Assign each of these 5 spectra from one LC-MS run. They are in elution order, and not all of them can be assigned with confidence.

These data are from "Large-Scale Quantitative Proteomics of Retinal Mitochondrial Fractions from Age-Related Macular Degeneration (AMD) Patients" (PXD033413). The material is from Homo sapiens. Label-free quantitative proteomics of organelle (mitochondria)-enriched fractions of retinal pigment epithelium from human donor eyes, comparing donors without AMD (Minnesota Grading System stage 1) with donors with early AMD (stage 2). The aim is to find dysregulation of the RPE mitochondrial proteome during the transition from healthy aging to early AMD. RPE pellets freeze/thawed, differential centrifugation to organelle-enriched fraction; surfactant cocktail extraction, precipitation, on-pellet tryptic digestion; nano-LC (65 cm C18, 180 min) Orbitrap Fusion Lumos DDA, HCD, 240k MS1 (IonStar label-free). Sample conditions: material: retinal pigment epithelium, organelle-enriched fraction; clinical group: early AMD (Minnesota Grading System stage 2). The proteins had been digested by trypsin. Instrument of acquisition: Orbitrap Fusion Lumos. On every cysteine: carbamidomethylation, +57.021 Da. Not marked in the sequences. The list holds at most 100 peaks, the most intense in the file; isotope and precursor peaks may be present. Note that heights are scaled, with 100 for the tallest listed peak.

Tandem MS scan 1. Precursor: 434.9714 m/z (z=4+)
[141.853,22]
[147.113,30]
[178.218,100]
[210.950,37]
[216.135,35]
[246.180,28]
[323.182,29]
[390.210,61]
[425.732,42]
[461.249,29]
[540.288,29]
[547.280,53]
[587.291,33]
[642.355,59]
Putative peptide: SKAEGGQSAAAHSAHTVK
Match confidence: 90%
Monoisotopic mass: 1735.8602 Da | Explained intensity: 53%
Ion assignments:
  147.113 y1
  246.180 y2
  642.355 y6
  390.210 y7²⁺
  425.732 y8²⁺
  461.249 y9²⁺
  540.288 y11²⁺
  216.135 b2

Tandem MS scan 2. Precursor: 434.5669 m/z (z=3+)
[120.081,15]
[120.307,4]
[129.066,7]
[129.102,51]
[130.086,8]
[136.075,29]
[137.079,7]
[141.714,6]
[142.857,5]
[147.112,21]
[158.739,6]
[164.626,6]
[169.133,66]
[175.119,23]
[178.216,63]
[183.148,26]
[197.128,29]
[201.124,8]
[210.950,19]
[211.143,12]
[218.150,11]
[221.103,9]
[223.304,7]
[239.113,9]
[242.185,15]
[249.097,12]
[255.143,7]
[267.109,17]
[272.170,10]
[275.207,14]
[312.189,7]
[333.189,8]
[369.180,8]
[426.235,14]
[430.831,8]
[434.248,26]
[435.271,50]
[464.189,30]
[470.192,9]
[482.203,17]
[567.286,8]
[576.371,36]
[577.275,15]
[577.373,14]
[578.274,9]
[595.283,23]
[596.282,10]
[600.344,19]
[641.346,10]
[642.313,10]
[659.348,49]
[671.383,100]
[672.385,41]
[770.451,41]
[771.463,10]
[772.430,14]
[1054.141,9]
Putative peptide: EHTNLMSTLKK
Match confidence: 99%
Monoisotopic mass: 1300.6809 Da | Explained intensity: 26%
Ion assignments:
  147.112 y1
  275.207 y2
  576.371 y5
  267.109 b2
  482.203 b4
  595.283 b5
  129.102 y1-H2O
  130.086 y1-NH3
  249.097 b2-H2O
  464.189 b4-H2O
  577.275 b5-H2O
  239.113 a2
  567.286 a5
  577.373 y5 iso1
  578.274 b5-H2O iso1
  596.282 b5 iso1

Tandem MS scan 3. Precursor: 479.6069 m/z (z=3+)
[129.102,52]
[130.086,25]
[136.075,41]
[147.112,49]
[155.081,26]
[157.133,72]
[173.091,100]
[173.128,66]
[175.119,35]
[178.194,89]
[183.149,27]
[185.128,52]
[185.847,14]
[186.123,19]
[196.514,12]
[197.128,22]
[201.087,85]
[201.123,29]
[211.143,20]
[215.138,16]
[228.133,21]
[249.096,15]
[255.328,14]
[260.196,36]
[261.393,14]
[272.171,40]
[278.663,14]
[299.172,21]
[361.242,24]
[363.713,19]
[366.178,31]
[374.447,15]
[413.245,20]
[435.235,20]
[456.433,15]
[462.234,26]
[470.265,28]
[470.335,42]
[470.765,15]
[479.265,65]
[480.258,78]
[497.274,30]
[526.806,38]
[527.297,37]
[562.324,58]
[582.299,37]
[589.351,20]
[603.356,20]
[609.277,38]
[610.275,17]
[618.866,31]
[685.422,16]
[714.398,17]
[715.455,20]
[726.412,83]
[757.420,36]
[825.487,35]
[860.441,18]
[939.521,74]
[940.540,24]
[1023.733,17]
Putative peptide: AEIAINVHLDTLK
Match confidence: 99%
Monoisotopic mass: 1435.8035 Da | Explained intensity: 39%
Ion assignments:
  147.112 y1
  260.196 y2
  361.242 y3
  589.351 y5
  726.412 y6
  363.713 y6²⁺
  825.487 y7
  413.245 y7²⁺
  939.521 y8
  470.265 y8²⁺
  526.806 y9²⁺
  562.324 y10²⁺
  618.866 y11²⁺
  201.087 b2
  129.102 y1-H2O
  130.086 y1-NH3
  173.091 a2
  299.172 int(AIN)
  470.765 y8²⁺ iso1
Probable co-eluting peptide: VEHWGLDEPLLK (3+), giving b3 366.178, y4 470.335, b5 609.277, y6 714.398

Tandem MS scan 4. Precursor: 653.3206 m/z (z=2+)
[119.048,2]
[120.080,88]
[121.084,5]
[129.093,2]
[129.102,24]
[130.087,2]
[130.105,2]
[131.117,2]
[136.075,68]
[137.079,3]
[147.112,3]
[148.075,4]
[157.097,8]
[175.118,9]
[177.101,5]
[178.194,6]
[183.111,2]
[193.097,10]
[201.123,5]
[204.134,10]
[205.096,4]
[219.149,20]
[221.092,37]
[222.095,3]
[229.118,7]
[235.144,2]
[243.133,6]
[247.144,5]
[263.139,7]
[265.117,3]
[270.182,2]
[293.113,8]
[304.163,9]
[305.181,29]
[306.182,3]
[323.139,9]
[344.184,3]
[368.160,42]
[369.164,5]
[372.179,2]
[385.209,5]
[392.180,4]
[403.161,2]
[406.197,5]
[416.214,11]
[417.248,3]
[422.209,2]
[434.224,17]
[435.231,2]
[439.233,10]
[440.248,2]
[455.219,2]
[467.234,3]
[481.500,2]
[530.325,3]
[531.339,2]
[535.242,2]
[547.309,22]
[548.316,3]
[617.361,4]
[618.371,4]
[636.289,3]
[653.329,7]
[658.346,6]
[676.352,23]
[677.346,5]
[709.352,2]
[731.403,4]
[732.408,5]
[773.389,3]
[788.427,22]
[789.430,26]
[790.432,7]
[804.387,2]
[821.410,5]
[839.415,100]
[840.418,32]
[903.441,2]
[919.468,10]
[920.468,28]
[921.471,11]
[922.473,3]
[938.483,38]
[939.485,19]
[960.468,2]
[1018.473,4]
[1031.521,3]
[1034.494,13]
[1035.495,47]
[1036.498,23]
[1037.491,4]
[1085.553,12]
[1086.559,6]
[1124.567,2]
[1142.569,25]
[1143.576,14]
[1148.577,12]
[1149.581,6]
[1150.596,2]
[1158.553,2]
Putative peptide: YGFVYELETGK
Match confidence: 99%
Monoisotopic mass: 1304.6289 Da | Explained intensity: 72%
Ion assignments:
  147.112 y1
  204.134 y2
  305.181 y3
  434.224 y4
  547.309 y5
  676.352 y6
  839.415 y7
  938.483 y8
  1085.553 y9
  1142.569 y10
  221.092 b2
  368.160 b3
  467.234 b4
  129.102 y1-H2O
  130.087 y1-NH3
  416.214 y4-H2O
  658.346 y6-H2O
  821.410 y7-H2O
  920.468 y8-H2O
  1124.567 y10-H2O
  193.097 a2
  439.233 a4
  177.101 int(GF-CO)
  205.096 int(GF)
  219.149 int(FV-CO)
  235.144 int(VY-CO)
  243.133 int(EL)
  247.144 int(FV)
  263.139 int(VY)
  265.117 int(YE-CO)
  293.113 int(YE)
  344.184 int(LET)
  372.179 int(ELE)
  392.180 int(VYE)
  406.197 int(YEL)
  535.242 int(YELE)
  120.080 immonium F
  136.075 immonium Y
  121.084 immonium F iso1
  130.105 y1-H2O iso1
  137.079 immonium Y iso1
  222.095 b2 iso1
  306.182 y3 iso1
  369.164 b3 iso1
  435.231 y4 iso1
  548.316 y5 iso1
  840.418 y7 iso1
  921.471 y8-H2O iso1
  922.473 y8-H2O iso2
  939.485 y8 iso1
  1086.559 y9 iso1
  1143.576 y10 iso1
Probable co-eluting peptide: GVIDMGNSLIER (2+), giving b2 157.097, y1 175.118, b3 270.182, y2 304.163, b4 385.209, y3 417.248, y4 530.325, y5 617.361, y6 731.403, y7 788.427, y8 919.468, y9 1034.494

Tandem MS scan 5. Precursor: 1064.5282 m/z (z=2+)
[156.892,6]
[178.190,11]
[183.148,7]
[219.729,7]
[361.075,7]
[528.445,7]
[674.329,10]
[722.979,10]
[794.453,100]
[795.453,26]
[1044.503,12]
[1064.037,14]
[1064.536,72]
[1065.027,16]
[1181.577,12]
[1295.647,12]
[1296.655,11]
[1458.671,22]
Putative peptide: GTPITTVYAEDADPPGLPASR
Match confidence: 60%
Ion assignments:
  794.453 y8
  1295.647 y13
  1458.671 y14
  1064.536 precursor²⁺
  795.453 y8 iso1
  1296.655 y13 iso1